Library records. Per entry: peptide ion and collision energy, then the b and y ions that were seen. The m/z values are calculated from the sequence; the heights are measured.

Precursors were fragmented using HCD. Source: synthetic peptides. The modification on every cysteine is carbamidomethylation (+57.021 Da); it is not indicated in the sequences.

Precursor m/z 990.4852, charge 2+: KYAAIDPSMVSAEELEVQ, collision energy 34
Masse 147.08, Int. 100 y1
Masse 246.14, Int. 61 y2
Masse 292.17, Int. 3 b2
Masse 363.20, Int. 9 b3
Masse 375.19, Int. 2 y3
Masse 434.24, Int. 12 b4
Masse 488.27, Int. 2 y4
Masse 489.24, Int. 4 b9++
Masse 538.78, Int. 9 b10++
Masse 547.32, Int. 39 b5
Masse 582.29, Int. 10 b11++
Masse 617.81, Int. 3 b12++
Masse 662.35, Int. 57 b6
Masse 682.33, Int. 7 b13++
Masse 746.85, Int. 4 b14++
Masse 803.40, Int. 2 b15++
Masse 846.44, Int. 9 b8
Masse 977.48, Int. 29 b9
Masse 1076.54, Int. 35 b10
Masse 1163.58, Int. 11 b11
Masse 1234.61, Int. 9 b12
Masse 1363.66, Int. 6 b13
Masse 1492.70, Int. 5 b14

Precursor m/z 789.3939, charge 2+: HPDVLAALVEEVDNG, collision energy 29
Masse 190.08, Int. 19 y2
Masse 235.12, Int. 8 b2
Masse 305.11, Int. 22 y3
Masse 352.69, Int. 11 b7++
Masse 404.18, Int. 13 y4
Masse 409.23, Int. 45 b8++
Masse 458.77, Int. 81 b9++
Masse 523.29, Int. 54 b10++
Masse 562.30, Int. 13 b5
Masse 587.81, Int. 15 b11++
Masse 633.34, Int. 22 b6
Masse 662.26, Int. 6 y6
Masse 704.37, Int. 43 b7
Masse 817.46, Int. 100 b8
Masse 916.53, Int. 80 b9
Masse 1045.57, Int. 38 b10
Masse 1174.61, Int. 42 b11
Masse 1273.68, Int. 18 b12
Masse 1388.71, Int. 9 b13

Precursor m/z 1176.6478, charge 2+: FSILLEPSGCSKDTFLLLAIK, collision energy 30
Masse 147.11, Int. 36 y1
Masse 235.11, Int. 22 b2
Masse 260.20, Int. 33 y2
Masse 331.23, Int. 59 y3
Masse 348.19, Int. 83 b3
Masse 444.32, Int. 35 y4
Masse 461.28, Int. 88 b4
Masse 574.36, Int. 21 b5
Masse 703.40, Int. 29 b6
Masse 825.45, Int. 100 y15++
Masse 1003.06, Int. 24 y18++
Masse 1319.67, Int. 44 b12
Masse 1649.89, Int. 77 y15

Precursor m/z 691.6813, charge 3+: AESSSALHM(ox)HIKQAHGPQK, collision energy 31
Masse 147.11, Int. 3 y1
Masse 201.09, Int. 68 b2
Masse 288.12, Int. 8 b3
Masse 372.22, Int. 8 y3
Masse 429.25, Int. 22 y4
Masse 566.30, Int. 7 y5
Masse 714.37, Int. 27 y12++
Masse 770.91, Int. 17 y13++
Masse 806.43, Int. 20 y14++
Masse 849.95, Int. 24 y15++
Masse 893.46, Int. 42 y16++
Masse 936.98, Int. 100 y17++
Masse 1006.58, Int. 9 y9

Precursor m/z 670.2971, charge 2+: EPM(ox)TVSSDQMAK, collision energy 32
Masse 147.11, Int. 15 y1
Masse 218.15, Int. 13 y2
Masse 227.10, Int. 3 b2
Masse 349.19, Int. 8 y3
Masse 477.25, Int. 8 y4
Masse 592.28, Int. 5 y5
Masse 605.78, Int. 7 y11++
Masse 679.31, Int. 14 y6
Masse 748.32, Int. 3 b7
Masse 766.34, Int. 100 y7
Masse 865.41, Int. 27 y8
Masse 966.46, Int. 18 y9
Masse 1113.49, Int. 5 y10

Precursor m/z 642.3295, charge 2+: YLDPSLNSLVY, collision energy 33
Masse 182.08, Int. 100 y1
Masse 277.15, Int. 14 b2
Masse 281.15, Int. 35 y2
Masse 392.18, Int. 14 b3
Masse 689.35, Int. 16 b6
Masse 803.39, Int. 19 b7
Masse 890.43, Int. 46 b8
Masse 1003.51, Int. 31 b9

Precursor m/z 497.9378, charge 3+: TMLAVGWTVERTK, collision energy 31
Masse 147.11, Int. 62 y1
Masse 233.10, Int. 47 b2
Masse 346.18, Int. 10 b3
Masse 404.26, Int. 10 y3
Masse 460.25, Int. 12 y7++
Masse 488.76, Int. 48 y8++
Masse 516.29, Int. 7 b5
Masse 533.30, Int. 23 y4
Masse 538.30, Int. 50 y9++
Masse 573.82, Int. 52 y10++
Masse 630.36, Int. 100 y11++
Masse 632.37, Int. 26 y5
Masse 673.35, Int. 6 b12++
Masse 695.88, Int. 9 y12++
Masse 733.42, Int. 65 y6
Masse 919.50, Int. 14 y7
Masse 959.50, Int. 8 b9
Masse 976.52, Int. 58 y8
Masse 1075.59, Int. 20 y9
Masse 1146.63, Int. 5 y10

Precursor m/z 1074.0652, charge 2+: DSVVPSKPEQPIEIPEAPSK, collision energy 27
Masse 203.07, Int. 3 b2
Masse 302.13, Int. 35 b3
Masse 331.20, Int. 41 y3
Masse 401.20, Int. 18 b4
Masse 402.23, Int. 17 y4
Masse 628.33, Int. 72 y6
Masse 741.41, Int. 13 y7
Masse 781.92, Int. 6 y14++
Masse 870.46, Int. 6 y8
Masse 873.97, Int. 100 y16++
Masse 923.50, Int. 11 y17++
Masse 939.48, Int. 3 b9
Masse 1016.55, Int. 14 y19++
Masse 1067.54, Int. 5 b10
Masse 1080.59, Int. 15 y10
Masse 1208.65, Int. 3 y11
Masse 1337.69, Int. 3 y12
Masse 1406.72, Int. 8 b13
Masse 1434.75, Int. 52 y13
Masse 1519.80, Int. 24 b14
Masse 1745.90, Int. 4 b16
Masse 1746.93, Int. 40 y16
Masse 1816.93, Int. 7 b17

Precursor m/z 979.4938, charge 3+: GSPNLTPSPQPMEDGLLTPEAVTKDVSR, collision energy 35
Masse 175.12, Int. 26 y1
Masse 262.15, Int. 6 y2
Masse 356.16, Int. 6 b4
Masse 361.22, Int. 30 y3
Masse 438.25, Int. 4 y8++
Masse 469.24, Int. 12 b5
Masse 476.25, Int. 14 y4
Masse 502.77, Int. 3 y9++
Masse 551.30, Int. 10 y10++
Masse 570.29, Int. 10 b6
Masse 604.34, Int. 7 y5
Masse 705.39, Int. 25 y6
Masse 804.46, Int. 15 y7
Masse 865.45, Int. 3 y16++
Masse 875.49, Int. 26 y8
Masse 979.48, Int. 24 b10
Masse 979.50, Int. 24 y18++
Masse 1004.54, Int. 11 y9
Masse 1092.05, Int. 4 y20++
Masse 1101.59, Int. 100 y10
Masse 1184.10, Int. 3 y22++
Masse 1202.64, Int. 32 y11
Masse 1207.58, Int. 3 b12
Masse 1315.72, Int. 25 y12
Masse 1428.81, Int. 5 y13
Masse 1485.83, Int. 18 y14
Masse 1600.85, Int. 6 y15
Masse 1729.90, Int. 5 y16
Masse 1957.99, Int. 7 y18